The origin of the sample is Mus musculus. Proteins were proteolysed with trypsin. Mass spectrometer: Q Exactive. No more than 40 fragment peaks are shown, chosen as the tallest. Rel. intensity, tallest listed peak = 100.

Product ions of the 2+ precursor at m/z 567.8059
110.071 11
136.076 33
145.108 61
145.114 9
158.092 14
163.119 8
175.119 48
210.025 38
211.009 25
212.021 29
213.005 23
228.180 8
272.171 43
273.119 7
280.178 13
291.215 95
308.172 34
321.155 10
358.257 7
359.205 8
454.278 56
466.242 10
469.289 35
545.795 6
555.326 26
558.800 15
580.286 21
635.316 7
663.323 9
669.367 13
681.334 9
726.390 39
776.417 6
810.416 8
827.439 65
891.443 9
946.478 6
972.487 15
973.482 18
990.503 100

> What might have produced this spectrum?
(itraq4)-YTGNTYK(itraq4) (0.99)

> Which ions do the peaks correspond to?
imm Y = 136.076 | intact tag = 145.108 | TGN internal = 273.119 | a_1 = 280.178 | y_1 = 291.215 | b_1 = 308.172 | y_2 = 454.278 | b_3 = 466.242 | y_3 = 555.326 | prec-H2O++ = 558.800 | b_4 = 580.286 | b_5-H2O = 663.323 | y_4 = 669.367 | b_5 = 681.334 | y_5 = 726.390 | y_6-NH3 = 810.416 | y_6 = 827.439

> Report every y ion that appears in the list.
y1, y2, y3, y4, y5 and y6.

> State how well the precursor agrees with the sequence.
The error is +1.0 ppm relative to the theoretical m/z of 567.8053.